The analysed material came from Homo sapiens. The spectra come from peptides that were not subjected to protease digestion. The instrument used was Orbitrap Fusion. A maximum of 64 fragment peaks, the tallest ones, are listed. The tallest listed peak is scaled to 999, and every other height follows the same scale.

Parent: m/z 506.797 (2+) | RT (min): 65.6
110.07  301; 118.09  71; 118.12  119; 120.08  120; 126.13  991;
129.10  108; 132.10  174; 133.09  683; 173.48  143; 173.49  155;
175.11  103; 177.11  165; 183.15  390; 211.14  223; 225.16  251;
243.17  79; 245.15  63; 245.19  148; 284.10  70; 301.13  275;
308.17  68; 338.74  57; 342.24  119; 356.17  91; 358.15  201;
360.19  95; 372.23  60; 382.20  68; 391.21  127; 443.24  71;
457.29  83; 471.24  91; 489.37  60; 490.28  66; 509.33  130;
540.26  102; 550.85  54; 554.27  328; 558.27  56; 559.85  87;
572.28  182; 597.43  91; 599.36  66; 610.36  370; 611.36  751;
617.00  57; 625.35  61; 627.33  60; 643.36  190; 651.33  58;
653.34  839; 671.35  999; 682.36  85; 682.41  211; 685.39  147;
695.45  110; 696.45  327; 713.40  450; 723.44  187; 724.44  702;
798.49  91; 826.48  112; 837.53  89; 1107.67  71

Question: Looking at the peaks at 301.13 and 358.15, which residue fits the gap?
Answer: A residue mass of 57.02, that of glycine (G), matches the observed gap of 57.02.

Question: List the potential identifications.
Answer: YHGLTVPLI
Confidence: firm
Alternatives: none found

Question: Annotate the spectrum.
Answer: {"132.10": "y1+", "245.19": "y2+", "342.24": "y3+", "301.13": "b2+", "358.15": "b3+", "471.24": "b4+", "572.28": "b5+", "671.35": "b6+", "554.27": "b5-H2O+", "653.34": "b6-H2O+", "443.24": "a4+", "643.36": "a6+", "308.17": "internal-HGL", "110.07": "imm(H)"}

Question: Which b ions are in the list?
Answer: b2, b3, b4, b5 and b6.

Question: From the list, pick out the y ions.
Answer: y1, y2 and y3.